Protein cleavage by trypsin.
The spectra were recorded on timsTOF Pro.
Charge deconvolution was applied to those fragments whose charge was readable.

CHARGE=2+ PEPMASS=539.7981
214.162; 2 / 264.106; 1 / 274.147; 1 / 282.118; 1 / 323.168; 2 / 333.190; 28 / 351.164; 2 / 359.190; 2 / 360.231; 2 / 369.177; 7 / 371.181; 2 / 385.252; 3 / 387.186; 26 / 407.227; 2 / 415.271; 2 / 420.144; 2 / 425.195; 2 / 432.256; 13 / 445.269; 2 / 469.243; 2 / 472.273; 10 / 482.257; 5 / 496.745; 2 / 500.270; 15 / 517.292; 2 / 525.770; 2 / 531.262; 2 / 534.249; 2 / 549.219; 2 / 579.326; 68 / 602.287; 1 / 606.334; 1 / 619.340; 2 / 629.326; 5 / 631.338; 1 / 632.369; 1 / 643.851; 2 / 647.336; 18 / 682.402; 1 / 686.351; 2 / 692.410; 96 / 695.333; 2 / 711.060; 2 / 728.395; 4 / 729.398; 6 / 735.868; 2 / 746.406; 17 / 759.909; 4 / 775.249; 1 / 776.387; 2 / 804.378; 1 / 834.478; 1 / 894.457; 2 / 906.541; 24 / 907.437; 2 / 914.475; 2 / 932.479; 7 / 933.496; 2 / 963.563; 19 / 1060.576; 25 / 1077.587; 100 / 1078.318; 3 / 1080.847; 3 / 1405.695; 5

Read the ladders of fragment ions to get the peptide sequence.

Neutral mass 1077.582 Da (precursor m/z 539.7981, 2+).

y ions in order from the C-terminus, measured from water plus a proton (19.018):
y2 333.190: +314.172 = possibly K + W (order not shown)
y3 432.256: +99.066 = V
y4 579.326: +147.070 = F
y5 692.410: +113.084 = L/I
y(n) 906.541: +214.131 = possibly L/I + T (order not shown)
y(n) 963.563: +57.022 = G
Step from the final y ion to the whole peptide (MH+): 115.03 = D

b series read N-terminus first; origin at a proton (1.007):
b(n) 387.186: +386.179 = a gap of unknown composition
b(n) 500.270: +113.084 = L/I
b(n) 647.336: +147.066 = F
b(n) 746.406: +99.070 = V
b(n) 932.479: +186.073 = W
(MH+ - H2O) less the final b ion: 128.10 = K

Combined: DG(214.131 Da)LFVWK. These steps give only the mass of each gap. L stands for leucine or isoleucine, which have the same mass.

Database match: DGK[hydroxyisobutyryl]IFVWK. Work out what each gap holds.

214.131: K[hydroxyisobutyryl], 214.132 by calculation
Whole peptide: calculated 1077.586 Da, measured 1077.582.

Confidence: fairly confident
Peak annotations:
- y5+, 692.41
- y4+, 579.33
- y2+, 333.19
- b3+, 387.19
- y6+, 906.54
- y7+, 963.56
- b5+, 647.34
- b6+, 746.41
- b4+, 500.27
- y3+, 432.26
- a4+, 472.27
- b7+, 932.48
- b3-H2O+, 369.18
- b5-H2O+, 629.33
- b4-H2O+, 482.26
- b6-H2O+, 728.40
- a5+, 619.34
- b7-H2O+, 914.48
- a3+, 359.19